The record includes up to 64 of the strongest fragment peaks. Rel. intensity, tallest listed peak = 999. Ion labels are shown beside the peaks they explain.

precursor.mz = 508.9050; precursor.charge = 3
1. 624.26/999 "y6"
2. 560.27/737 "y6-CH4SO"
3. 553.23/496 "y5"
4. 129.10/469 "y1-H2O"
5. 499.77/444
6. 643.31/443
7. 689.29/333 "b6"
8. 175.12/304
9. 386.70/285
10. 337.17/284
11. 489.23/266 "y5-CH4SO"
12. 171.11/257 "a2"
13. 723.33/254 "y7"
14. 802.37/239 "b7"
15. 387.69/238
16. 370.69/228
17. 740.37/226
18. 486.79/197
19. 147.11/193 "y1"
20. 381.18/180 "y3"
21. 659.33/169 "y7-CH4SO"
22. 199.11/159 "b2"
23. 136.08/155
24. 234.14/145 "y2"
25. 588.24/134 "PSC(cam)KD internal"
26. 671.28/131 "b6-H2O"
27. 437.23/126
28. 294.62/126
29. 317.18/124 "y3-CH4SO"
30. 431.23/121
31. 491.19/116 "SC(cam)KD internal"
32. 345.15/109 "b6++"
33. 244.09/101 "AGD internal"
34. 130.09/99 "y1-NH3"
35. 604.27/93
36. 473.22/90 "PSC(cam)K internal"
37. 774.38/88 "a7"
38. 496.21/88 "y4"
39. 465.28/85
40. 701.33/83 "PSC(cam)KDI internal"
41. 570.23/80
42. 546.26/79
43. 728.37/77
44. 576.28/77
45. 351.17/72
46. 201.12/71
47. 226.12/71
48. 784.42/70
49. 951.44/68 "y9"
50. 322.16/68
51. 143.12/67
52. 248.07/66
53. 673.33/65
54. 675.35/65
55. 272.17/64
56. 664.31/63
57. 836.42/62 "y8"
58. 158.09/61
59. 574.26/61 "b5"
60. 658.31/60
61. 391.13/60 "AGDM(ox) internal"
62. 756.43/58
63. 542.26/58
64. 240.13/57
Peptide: TPSC(cam)KDIVAGDM(ox)SK [99%]
Mods: carbamidomethylation on C4 and oxidation on M12
Formula: C61H105N17O24S2
Mass error: -1.8 ppm
Bond coverage: 10 of 13
Protein match: Lymphocyte-specific protein 1 (LSP1, P33241)
Location: 280-293
Protein's organism: Homo sapiens
Order not fixed by the main ion series: T1-P2, S3-K5

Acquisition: The sample was taken from Homo sapiens. Recorded for this sample: clinical group: histologically normal; time: adult; material: natural killer cells; extract: basic reversed-phase peptide fractionation; method: basic reversed-phase fractionation, LTQ Orbitrap Elite; fraction: 15. Digestion was done with trypsin. Peptide fragmentation: HCD.